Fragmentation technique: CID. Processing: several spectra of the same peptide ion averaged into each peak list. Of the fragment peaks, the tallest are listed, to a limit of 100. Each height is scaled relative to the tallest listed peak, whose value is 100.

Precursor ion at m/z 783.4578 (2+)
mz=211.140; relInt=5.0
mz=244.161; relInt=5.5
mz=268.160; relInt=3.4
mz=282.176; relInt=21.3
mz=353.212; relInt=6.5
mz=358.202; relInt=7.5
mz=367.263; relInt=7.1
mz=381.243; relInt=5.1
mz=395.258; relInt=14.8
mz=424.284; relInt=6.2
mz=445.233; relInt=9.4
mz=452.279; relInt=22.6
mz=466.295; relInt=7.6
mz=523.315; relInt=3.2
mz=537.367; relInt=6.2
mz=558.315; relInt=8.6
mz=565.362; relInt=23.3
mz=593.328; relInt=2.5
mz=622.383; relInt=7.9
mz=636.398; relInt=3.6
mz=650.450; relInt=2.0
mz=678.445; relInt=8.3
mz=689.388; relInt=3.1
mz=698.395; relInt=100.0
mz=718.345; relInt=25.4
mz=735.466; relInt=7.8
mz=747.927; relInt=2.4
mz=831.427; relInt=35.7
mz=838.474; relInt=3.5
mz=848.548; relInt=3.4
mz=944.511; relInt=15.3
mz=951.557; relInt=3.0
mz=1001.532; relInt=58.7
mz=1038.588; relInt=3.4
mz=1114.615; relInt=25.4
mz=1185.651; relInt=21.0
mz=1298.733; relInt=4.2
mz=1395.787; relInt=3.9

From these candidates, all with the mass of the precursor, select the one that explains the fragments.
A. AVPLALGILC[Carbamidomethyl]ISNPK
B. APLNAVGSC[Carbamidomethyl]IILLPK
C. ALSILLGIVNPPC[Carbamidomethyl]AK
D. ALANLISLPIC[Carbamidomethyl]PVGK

Chosen: A (AVPLALGILC[Carbamidomethyl]ISNPK).

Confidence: high
Marked peaks: [(211.140, "int. PL"), (244.161, "y2"), (268.160, "b3"), (282.176, "int. PLA"), (358.202, "y3"), (381.243, "b4"), (395.258, "int. PLAL"), (424.284, "a5"), (445.233, "y4"), (452.279, "b5"), (537.367, "a6"), (558.315, "y5"), (565.362, "b6"), (593.328, "y11++"), (622.383, "b7"), (689.388, "y13-H2O++"), (698.395, "y13++"), (718.345, "y6"), (735.466, "b8"), (747.927, "y14++"), (831.427, "y7"), (848.548, "b9"), (944.511, "y8"), (1001.532, "y9"), (1114.615, "y10"), (1185.651, "y11"), (1298.733, "y12"), (1395.787, "y13")]